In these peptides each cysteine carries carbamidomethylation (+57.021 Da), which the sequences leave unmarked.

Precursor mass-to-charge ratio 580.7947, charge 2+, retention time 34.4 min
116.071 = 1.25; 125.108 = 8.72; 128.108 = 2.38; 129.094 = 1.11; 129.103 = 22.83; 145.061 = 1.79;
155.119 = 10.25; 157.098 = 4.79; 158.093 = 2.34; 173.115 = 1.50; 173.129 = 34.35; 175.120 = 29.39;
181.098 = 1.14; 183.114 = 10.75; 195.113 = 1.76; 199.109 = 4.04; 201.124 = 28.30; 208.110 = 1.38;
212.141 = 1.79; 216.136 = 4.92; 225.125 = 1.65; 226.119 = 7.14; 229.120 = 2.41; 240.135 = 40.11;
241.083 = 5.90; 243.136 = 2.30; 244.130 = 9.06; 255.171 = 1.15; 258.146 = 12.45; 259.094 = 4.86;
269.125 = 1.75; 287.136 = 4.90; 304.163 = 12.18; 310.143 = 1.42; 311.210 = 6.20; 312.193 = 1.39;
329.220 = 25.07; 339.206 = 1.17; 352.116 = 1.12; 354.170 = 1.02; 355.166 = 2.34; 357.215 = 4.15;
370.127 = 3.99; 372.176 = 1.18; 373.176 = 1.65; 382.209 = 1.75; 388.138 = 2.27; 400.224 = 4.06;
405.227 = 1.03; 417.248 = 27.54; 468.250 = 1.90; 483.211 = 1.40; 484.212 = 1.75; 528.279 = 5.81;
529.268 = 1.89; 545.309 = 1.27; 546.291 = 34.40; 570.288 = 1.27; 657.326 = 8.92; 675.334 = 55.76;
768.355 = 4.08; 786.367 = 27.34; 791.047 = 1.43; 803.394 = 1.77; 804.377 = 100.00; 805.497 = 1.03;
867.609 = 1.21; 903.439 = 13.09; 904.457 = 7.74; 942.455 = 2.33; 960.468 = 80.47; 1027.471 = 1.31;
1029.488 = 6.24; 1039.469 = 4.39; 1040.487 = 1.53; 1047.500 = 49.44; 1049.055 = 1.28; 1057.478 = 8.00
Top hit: LSGVEEELQ(deam)R - 99%
Chemical formula: C48H81N13O20
Calculated mass: 1159.5721 Da
Ions assigned:
y1	175.120
y2	304.163
y3	417.248
y4	546.291
y5	675.334
y6	804.377
y7	903.439
y8	960.468
y9	1047.500
b2	201.124
b3	258.146
b4	357.215
y1-NH3	158.093
y2-NH3	287.136
y3-NH3	400.224
y4-H2O	528.279
y4-NH3	529.268
y5-H2O	657.326
y6-H2O	786.367
y8-H2O	942.455
y9-H2O	1029.488
b2-H2O	183.114
b3-H2O	240.135
b4-H2O	339.206
b5-H2O	468.250
a2	173.129
a4	329.220
int(GV-CO)	129.103
int(SG)	145.061
int(GV)	157.098
int(EL-H2O)	225.125
int(SGV-H2O)	226.119
int(VE)	229.120
int(EE-H2O)	241.083
int(EL)	243.136
int(SGV)	244.130
int(EE)	259.094
int(EEL-H2O)	354.170
int(EEE-H2O)	370.127
int(EEL)	372.176
int(SGVE)	373.176
int(EEE)	388.138

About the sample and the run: Sample: Homo sapiens. The proteins were cleaved with trypsin. Ions fragmented via HCD.